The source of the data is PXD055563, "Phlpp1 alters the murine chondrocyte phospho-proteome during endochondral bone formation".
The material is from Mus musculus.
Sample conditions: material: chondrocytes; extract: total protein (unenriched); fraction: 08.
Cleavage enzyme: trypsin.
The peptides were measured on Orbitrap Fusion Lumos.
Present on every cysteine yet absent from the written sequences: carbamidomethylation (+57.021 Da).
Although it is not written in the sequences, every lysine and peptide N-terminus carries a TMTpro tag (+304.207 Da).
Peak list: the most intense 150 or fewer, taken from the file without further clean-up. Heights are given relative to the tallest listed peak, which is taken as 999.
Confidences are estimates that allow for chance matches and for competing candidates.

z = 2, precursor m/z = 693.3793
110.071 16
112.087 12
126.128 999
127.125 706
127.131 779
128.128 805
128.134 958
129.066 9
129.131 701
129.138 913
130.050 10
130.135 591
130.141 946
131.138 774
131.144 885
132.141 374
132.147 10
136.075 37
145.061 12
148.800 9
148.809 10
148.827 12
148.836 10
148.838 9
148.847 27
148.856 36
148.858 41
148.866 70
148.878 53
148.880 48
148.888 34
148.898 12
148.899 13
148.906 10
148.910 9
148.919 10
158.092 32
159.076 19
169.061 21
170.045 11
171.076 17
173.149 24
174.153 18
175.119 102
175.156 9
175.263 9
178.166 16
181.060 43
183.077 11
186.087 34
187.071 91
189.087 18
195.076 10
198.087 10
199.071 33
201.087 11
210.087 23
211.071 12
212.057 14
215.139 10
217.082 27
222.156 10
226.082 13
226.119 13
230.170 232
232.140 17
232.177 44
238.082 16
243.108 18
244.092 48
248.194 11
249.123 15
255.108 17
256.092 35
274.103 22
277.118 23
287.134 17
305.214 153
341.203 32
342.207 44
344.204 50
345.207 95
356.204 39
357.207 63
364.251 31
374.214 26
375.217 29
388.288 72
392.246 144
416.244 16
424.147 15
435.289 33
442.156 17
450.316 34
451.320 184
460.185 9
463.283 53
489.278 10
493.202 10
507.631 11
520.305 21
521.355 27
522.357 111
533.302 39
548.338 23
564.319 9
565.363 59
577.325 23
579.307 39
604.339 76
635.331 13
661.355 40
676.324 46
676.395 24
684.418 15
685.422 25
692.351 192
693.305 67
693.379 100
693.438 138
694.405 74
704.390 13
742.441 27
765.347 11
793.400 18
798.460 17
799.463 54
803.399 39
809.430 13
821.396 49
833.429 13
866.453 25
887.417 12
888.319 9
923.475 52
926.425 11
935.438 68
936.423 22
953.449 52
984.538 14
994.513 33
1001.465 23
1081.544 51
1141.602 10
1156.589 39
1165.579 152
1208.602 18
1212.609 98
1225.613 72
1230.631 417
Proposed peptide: SAGGDENK [high, 99%]
Mods: only the fixed ones
Chemical formula: C45[13C]14H98N12[15N]4O21
Calculated monoisotopic mass: 1384.7444 Da
Explained intensity: 71%
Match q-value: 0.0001
Taxon: Mus musculus
Measured neutral mass: 1384.744 Da
Ions assigned: 126.128 (tag reporter); 128.134 (tag reporter); 130.141 (tag reporter); 129.138 (tag reporter); 131.144 (tag reporter); 128.128 (tag reporter); 127.131 (tag reporter); 131.138 (tag reporter); 127.125 (tag reporter); 129.131 (tag reporter); 130.135 (tag reporter); 132.141 (tag reporter); 451.320 (y1+); 305.214 (cleaved tag); 392.246 (b1+); 693.379 (prec++); 935.438 (b7+); 565.363 (y2+); 463.283 (b2+); 923.475 (y6+); 821.396 (b6+); 435.289 (a2+); 994.513 (y7+); 364.251 (a1+); 866.453 (y5+); 676.395 (y3-H2O+); 577.325 (b4+); 548.338 (y2-NH3+); 520.305 (b3+); 793.400 (a6+); 809.430 (y4+); 132.147 (tag reporter)